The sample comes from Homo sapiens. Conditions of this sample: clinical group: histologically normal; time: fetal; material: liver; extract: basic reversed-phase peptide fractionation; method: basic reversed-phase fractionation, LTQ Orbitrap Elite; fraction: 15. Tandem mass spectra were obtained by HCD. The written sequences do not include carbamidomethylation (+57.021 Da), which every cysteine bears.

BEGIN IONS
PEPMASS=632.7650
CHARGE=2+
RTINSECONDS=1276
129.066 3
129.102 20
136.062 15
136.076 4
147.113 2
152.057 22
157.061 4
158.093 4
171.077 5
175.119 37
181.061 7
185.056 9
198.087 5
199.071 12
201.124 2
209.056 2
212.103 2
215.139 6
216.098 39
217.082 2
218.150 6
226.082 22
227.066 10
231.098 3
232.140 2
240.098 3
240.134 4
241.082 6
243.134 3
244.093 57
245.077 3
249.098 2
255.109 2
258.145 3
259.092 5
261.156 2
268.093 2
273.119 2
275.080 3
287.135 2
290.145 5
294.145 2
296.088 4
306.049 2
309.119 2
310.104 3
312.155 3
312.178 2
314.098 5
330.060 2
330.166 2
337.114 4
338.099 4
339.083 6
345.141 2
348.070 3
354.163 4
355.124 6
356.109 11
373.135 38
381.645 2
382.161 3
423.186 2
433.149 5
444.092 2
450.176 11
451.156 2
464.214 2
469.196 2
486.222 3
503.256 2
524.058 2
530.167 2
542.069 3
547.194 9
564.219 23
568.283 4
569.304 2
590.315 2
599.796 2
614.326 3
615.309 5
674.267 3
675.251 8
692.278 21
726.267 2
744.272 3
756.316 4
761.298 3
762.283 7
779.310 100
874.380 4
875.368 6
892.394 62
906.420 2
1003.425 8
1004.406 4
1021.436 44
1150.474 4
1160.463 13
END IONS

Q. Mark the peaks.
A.
175.119: y1
290.145: y2
450.176: y3
564.219: y4
692.278: y5
779.310: y6
892.394: y7
1021.436: y8
1150.474: y9
244.093: b2
373.135: b3
486.222: b4
158.093: y1-NH3
273.119: y2-NH3
433.149: y3-NH3
547.194: y4-NH3
674.267: y5-H2O
675.251: y5-NH3
761.298: y6-H2O
762.283: y6-NH3
381.645: y6-NH3(2+)
874.380: y7-H2O
875.368: y7-NH3
1003.425: y8-H2O
1004.406: y8-NH3
226.082: b2-H2O
227.066: b2-NH3
355.124: b3-H2O
356.109: b3-NH3
469.196: b4-NH3
216.098: a2
345.141: a3
201.124: internal LS
215.139: internal EL-CO
231.098: internal EE-CO
241.082: internal EE-H2O
243.134: internal EL
259.092: internal EE
275.080: internal NC
312.155: internal ELS-H2O
330.166: internal ELS

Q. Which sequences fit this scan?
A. NEELSQNCDR
Certainty: confident, 99%
Alternative assignments: none found

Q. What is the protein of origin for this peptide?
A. Small leucine-rich protein 1 (SMLR1, H3BR10), residues 81 to 90.

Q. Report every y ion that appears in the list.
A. y1, y2, y3, y4, y5, y6, y7, y8 and y9.

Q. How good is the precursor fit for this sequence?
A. The calculated m/z equals 632.7648; accordingly, the error equals +0.4 ppm.